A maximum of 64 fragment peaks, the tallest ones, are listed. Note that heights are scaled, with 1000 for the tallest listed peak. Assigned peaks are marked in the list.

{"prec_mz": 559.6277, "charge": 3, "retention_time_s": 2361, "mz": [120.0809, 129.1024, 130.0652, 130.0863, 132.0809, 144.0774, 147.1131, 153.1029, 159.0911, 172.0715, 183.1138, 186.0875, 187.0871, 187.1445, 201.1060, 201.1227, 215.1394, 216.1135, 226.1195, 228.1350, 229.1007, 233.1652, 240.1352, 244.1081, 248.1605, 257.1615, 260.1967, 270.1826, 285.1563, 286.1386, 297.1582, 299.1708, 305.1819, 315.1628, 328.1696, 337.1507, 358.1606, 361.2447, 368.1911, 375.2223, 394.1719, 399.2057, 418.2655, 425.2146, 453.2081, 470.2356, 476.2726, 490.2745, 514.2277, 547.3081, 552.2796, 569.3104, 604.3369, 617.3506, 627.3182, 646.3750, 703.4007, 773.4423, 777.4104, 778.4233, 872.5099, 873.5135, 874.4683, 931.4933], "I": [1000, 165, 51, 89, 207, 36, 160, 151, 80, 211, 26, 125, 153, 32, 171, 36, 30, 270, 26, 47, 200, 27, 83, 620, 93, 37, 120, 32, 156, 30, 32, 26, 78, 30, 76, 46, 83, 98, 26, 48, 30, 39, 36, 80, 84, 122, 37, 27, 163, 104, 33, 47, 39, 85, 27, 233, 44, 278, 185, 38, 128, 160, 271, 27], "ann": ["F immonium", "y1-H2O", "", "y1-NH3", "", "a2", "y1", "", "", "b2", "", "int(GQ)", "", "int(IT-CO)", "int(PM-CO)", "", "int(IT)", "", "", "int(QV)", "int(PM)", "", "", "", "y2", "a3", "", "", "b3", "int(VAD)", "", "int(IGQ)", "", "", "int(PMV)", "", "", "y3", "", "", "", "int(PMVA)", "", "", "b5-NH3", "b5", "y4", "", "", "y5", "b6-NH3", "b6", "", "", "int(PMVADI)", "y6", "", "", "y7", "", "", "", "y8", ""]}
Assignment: [+57.0215]-GGIGQVSFPMVADITK
Conf.: fair, 70%
Precursor neutral mass: 1675.861 Da

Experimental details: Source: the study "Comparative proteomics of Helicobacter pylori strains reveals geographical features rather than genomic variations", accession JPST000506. Conditions of this sample: organism: Helicobacter pylori. Enzyme: trypsin.